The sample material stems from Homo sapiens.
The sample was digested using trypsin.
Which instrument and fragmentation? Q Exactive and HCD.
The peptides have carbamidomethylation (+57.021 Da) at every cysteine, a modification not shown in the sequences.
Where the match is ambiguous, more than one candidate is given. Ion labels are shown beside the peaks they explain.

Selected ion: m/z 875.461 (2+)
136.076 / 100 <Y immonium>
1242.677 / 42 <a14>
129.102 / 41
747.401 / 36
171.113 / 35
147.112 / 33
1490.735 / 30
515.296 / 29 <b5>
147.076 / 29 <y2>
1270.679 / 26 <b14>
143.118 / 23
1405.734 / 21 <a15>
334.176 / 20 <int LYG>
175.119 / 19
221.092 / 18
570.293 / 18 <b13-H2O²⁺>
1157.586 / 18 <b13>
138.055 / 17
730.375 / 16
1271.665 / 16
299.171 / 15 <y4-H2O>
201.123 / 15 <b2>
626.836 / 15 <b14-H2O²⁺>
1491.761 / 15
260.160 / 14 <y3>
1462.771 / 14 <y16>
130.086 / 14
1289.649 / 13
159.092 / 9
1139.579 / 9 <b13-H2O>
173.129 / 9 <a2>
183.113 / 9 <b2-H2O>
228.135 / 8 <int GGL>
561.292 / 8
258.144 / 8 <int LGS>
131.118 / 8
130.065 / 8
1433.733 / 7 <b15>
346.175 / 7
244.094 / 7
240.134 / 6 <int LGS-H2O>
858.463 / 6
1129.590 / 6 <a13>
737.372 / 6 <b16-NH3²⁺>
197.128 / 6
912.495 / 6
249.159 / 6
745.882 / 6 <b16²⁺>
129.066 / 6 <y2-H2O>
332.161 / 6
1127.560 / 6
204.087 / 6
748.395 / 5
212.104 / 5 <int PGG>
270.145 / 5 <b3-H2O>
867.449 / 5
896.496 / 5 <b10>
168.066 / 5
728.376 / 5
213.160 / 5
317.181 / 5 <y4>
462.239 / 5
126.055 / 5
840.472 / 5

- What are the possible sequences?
  LSSARPGGLGSSSLYGLGA [high]

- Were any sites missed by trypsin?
  None present.

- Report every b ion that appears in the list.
  b2, b5, b10, b13, b14, b15 and b16.

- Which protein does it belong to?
  Keratin, type II cytoskeletal 7 (KRT7, P08729), residues 26 to 44.

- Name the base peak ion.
  The peak at m/z 136.076 comes from Y immonium, that is, the immonium ion of tyrosine.